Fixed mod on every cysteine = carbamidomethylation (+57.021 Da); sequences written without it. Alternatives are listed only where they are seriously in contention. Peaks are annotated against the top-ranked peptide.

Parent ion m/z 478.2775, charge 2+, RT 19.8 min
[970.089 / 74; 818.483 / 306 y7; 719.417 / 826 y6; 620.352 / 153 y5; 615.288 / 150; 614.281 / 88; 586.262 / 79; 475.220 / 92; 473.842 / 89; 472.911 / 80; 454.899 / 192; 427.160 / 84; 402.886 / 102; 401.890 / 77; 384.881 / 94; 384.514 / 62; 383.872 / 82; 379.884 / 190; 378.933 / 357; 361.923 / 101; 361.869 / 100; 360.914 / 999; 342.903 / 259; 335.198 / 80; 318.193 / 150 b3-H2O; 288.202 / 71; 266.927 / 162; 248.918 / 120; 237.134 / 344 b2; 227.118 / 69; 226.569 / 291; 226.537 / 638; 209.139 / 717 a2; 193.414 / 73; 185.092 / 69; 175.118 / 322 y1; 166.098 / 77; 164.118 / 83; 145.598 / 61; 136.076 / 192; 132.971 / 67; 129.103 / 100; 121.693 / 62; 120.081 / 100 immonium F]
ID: HVVFVAQR
ID confidence: 99%
Other contenders: nothing close
Calculated mass: 954.5399 Da; Explained intensity: 34%; Cleavages seen: 4 of 7; Measured neutral mass: 954.540 Da; Order not fixed by the main ion series: F4-Q7

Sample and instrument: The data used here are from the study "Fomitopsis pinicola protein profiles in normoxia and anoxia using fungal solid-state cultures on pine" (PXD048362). Material from Fomitopsis pinicola was analysed. Proteolytic enzyme: trypsin. Instrument of acquisition: Orbitrap Exploris 480.